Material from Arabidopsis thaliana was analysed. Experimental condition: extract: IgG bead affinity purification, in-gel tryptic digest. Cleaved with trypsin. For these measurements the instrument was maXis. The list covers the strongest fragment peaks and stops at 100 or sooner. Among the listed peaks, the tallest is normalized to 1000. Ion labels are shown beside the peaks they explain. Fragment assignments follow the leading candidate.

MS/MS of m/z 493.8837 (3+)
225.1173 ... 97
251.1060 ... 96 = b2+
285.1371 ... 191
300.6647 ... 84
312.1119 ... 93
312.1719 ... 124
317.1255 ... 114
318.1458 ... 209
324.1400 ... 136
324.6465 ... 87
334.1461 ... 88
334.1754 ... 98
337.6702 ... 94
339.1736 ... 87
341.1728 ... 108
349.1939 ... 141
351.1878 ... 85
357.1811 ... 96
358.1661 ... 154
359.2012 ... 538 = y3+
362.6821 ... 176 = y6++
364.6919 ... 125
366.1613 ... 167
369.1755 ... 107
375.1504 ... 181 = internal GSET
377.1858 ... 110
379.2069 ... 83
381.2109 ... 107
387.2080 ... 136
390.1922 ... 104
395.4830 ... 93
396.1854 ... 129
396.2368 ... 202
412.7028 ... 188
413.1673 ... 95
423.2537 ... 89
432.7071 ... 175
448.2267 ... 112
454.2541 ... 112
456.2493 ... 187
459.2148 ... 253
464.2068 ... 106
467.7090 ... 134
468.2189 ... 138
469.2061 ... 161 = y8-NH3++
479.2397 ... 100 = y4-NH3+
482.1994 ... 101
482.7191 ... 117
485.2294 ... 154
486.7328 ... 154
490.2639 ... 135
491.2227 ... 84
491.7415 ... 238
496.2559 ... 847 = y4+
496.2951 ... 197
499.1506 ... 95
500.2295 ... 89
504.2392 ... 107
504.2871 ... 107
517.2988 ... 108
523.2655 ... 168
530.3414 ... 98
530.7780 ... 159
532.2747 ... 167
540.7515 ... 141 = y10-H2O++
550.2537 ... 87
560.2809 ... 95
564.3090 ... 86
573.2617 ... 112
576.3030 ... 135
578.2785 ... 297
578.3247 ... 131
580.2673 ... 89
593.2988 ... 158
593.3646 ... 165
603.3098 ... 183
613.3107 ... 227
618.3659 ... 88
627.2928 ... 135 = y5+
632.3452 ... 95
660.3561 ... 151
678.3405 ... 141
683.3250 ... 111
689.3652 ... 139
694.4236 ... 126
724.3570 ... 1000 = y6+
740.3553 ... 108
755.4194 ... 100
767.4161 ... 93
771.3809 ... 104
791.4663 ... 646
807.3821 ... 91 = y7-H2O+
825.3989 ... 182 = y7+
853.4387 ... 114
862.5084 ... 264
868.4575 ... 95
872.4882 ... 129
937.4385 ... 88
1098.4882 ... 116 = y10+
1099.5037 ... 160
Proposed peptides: {"YSMGSETPMHPSR": 0.99}
Modified residues: none
Elemental formula: C61H94N18O21S2
Theoretical neutral mass: 1478.6282 Da
Mass error: +0.7 ppm
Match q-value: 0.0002
Precursor neutral mass: 1478.629 Da